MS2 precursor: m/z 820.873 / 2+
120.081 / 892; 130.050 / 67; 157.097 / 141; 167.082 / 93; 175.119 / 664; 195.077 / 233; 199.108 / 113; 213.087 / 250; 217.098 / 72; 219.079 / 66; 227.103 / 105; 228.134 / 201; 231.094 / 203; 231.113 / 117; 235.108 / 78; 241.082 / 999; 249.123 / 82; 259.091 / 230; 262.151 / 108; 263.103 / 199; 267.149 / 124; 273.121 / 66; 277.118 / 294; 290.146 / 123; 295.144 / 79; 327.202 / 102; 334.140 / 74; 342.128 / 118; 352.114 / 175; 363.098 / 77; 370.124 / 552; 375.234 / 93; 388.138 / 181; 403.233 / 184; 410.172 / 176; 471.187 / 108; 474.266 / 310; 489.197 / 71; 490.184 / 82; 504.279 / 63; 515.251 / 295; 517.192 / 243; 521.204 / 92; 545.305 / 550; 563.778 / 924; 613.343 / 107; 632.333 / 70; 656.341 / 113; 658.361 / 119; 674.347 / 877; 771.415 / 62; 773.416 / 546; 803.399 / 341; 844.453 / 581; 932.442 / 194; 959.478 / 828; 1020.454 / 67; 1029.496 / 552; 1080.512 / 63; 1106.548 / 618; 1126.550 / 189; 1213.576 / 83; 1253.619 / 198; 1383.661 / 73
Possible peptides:
* EEEFFDAVEAALDR | high
Molecular formula: C72H105N17O27
Calculated mass: 1639.7366 Da
Source protein: Ceramide transfer protein (CERT1, Q9Y5P4)
Location: 319-332
Species: Homo sapiens
Precursor neutral mass: 1639.731 Da
Stretches of unproven order: none
Explained peaks: 241.082 (b2-H2O) | 120.081 (immonium F) | 674.347 (y6) | 959.478 (y9) | 175.119 (y1) | 1106.548 (y10) | 844.453 (y8) | 370.124 (b3-H2O) | 545.305 (y5) | 773.416 (y7) | 474.266 (y4) | 277.118 (int. EF) | 517.192 (b4-H2O) | 259.091 (b2) | 263.103 (int. FD) | 1253.619 (y11) | 403.233 (y3) | 388.138 (b3) | 410.172 (int. FFD) | 267.149 (int. FF-CO) | 290.146 (y2) | 656.341 (y6-H2O) | 249.123 (int. EF-CO) | 295.144 (int. FF) | 235.108 (int. FD-CO) | 334.140 (int. FDA) | 273.121 (y2-NH3)
Further peaks fit a co-eluting peptide: INVAMIC[Carbamidomethyl]QTLVSPPEGNQEISR/3 at m/z 819.41, with 228.134 (b2) | 262.151 (y2) | 327.202 (b3) | 375.234 (y3) | 504.279 (y4) | 632.333 (y5) | 803.399 (y7) | 932.442 (y8) | 1029.496 (y9) | 1126.550 (y10) | 1213.576 (y11)

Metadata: This sample is of Homo sapiens origin. Frag. method: HCD.